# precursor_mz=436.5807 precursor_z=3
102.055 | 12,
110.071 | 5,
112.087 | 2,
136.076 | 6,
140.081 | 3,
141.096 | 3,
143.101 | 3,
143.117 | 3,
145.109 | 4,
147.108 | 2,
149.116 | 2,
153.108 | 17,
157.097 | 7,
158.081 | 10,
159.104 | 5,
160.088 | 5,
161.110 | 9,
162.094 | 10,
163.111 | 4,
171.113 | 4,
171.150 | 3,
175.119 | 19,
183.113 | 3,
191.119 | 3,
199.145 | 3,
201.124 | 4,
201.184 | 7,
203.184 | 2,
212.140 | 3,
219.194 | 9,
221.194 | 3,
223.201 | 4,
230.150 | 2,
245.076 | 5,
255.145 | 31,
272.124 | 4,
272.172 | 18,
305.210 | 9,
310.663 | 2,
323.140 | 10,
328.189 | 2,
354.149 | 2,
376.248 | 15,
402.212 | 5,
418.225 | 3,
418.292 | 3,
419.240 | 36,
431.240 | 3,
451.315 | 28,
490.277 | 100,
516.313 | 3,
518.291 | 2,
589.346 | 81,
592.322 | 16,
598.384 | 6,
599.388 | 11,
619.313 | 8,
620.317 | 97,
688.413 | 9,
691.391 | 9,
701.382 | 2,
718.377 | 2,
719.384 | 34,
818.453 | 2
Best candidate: [iTRAQ8plex]-ADEVVAFPR, 0.99
PTMs: an iTRAQ 8-plex tag on the N-terminus | Molecular formula: C52[13C]7H94N15[15N]O17 | Explained intensity: 70% | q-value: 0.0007 | Protein: Protein LOW PSII ACCUMULATION 1, chloroplastic (PHATRDRAFT_46317, B7G0T5) | Location: 310-318 | Taxon: Phaeodactylum tricornutum | Order taken from the database: D2-E3
Assigned peaks: imm E 102.055, imm R-17 112.087, internal VA-28 143.117, internal VA 171.113, internal VV-28 171.150, y(1) 175.119, internal VV 199.145, internal DE 245.076, y(2)-17 255.145, y(2) 272.172, tag ion 305.210, internal EVV 328.189, b(1) 376.248, y(3)-17 402.212, y(3) 419.240, y(4) 490.277, y(5) 589.346, a(3) 592.322, b(3) 620.317, y(6) 688.413, a(4) 691.391, b(4)-18 701.382, b(4) 719.384, b(5) 818.453

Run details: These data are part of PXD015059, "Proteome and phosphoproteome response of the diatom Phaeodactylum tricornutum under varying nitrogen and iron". The origin of the sample is Phaeodactylum tricornutum. Recorded for this sample: material: cells. Digested with trypsin. For these measurements the instrument was LTQ Orbitrap Velos.